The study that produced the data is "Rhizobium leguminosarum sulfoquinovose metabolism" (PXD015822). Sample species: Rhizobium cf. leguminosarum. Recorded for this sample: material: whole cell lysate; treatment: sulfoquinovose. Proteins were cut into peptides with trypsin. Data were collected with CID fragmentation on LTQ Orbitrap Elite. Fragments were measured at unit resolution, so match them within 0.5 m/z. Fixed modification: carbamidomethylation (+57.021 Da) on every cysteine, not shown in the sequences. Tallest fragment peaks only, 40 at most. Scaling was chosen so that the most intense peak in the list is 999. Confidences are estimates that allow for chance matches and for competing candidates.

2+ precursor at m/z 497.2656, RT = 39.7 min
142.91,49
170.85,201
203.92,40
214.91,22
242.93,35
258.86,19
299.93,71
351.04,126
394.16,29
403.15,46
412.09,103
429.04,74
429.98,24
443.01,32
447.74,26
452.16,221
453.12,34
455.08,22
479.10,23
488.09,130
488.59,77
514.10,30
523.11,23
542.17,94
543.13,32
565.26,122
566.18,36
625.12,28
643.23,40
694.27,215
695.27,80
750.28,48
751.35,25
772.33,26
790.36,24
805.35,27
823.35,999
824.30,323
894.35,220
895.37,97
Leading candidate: VAEELTFGK
Conf.: almost certain
Next best: n/a
Modifications: none; Mass error: -1.2 ppm; Share of listed intensity explained: 87%; Cleavages seen: 7 of 8; Observed mass: 992.517 Da; Order not shown by the fragments: G8-K9
Identified fragments:
142.91,49 <?>
170.85,201 <b2>
203.92,40 <y2>
214.91,22 <?>
242.93,35 <?>
258.86,19 <?>
299.93,71 <b3>
351.04,126 <y3>
394.16,29 <?>
403.15,46 <?>
412.09,103 <y7++ or b4-NH3>
429.04,74 <b4>
429.98,24 <b4 M+1>
443.01,32 <?>
447.74,26 <y8++>
452.16,221 <y4>
453.12,34 <y4 M+1>
455.08,22 <?>
479.10,23 <?>
488.09,130 <precursor-H2O++>
488.59,77 <?>
514.10,30 <?>
523.11,23 <?>
542.17,94 <b5>
543.13,32 <b5 M+1>
565.26,122 <y5>
566.18,36 <y5 M+1>
625.12,28 <?>
643.23,40 <b6>
694.27,215 <y6>
695.27,80 <y6 M+1>
750.28,48 <?>
751.35,25 <?>
772.33,26 <b7-H2O>
790.36,24 <b7>
805.35,27 <y7-H2O>
823.35,999 <y7>
824.30,323 <y7 M+1>
894.35,220 <y8>
895.37,97 <y8 M+1>